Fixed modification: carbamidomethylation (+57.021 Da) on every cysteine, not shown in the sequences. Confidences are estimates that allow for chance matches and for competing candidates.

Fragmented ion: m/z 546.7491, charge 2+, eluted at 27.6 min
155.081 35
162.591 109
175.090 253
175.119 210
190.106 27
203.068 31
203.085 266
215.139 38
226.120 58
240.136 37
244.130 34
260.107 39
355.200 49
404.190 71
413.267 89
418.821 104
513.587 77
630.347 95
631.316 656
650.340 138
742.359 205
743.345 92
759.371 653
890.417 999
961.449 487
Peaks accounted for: a2 at 175.090; y1 at 175.119; b2 at 203.085; internal-MQ at 260.107; y3 at 404.190; y5 at 631.316; y6-NH3 at 742.359; y6 at 759.371; y7 at 890.417; y8 at 961.449
ID: MAMQNLNDR - secure, 99%
Formula: C42H73N15O15S2
Intensity explained: 79%
Bonds covered: 6 of 8
Measured neutral mass: 1091.484 Da

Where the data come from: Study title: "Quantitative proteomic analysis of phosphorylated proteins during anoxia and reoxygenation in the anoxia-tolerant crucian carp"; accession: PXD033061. Sample origin: Carassius carassius. The sample: material: brain; extract: phosphopeptides (TiO2 enrichment). Proteins were digested with trypsin. These spectra were measured on Q Exactive.